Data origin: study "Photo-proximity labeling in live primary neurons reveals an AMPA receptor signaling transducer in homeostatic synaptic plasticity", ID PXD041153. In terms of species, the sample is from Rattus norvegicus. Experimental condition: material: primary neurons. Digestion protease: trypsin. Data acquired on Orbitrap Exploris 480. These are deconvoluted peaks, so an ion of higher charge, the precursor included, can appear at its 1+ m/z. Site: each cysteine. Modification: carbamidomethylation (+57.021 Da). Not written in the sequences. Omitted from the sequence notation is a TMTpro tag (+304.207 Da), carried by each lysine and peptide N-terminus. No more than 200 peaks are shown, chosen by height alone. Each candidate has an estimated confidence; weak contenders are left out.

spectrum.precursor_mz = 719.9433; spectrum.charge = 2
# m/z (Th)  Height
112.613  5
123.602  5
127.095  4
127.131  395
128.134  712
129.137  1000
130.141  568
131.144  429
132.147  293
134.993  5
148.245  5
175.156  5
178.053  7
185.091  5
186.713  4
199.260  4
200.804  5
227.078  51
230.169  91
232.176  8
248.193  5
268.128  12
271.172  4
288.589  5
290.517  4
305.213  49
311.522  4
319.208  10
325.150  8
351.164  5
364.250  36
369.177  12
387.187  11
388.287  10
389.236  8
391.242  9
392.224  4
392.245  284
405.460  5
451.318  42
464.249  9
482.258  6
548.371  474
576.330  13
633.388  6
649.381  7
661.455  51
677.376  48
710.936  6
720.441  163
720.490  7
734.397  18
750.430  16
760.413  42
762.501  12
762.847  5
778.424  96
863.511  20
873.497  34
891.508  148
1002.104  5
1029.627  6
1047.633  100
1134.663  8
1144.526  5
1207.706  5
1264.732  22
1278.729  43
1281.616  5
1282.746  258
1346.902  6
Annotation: 127.131 reporter, 128.134 reporter, 129.137 reporter, 130.141 reporter, 131.144 reporter, 132.147 reporter, 185.091 int(PS), 305.213 whole tag, 364.250 a1, 387.187 int(PSTT), 392.245 b1, 451.318 y1, 548.371 y2, 576.330 b3, 649.381 a4, 661.455 y3, 677.376 b4, 710.936 p-H2O++, 750.430 a5, 760.413 b5-H2O, 762.501 y4, 778.424 b5, 863.511 a6, 873.497 b6-H2O, 891.508 b6, 1029.627 y7-H2O, 1047.633 y7
Ranking:
1. SPSTTLPK (near certain, 99%)
Modified residues: only the fixed ones
Chemical formula: C52[13C]14H113N11[15N]4O19
Mass error: +2.2 ppm
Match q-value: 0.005
From protein: Microtubule-associated protein 4 (Map4, Q5M7W5)
Organism: Rattus norvegicus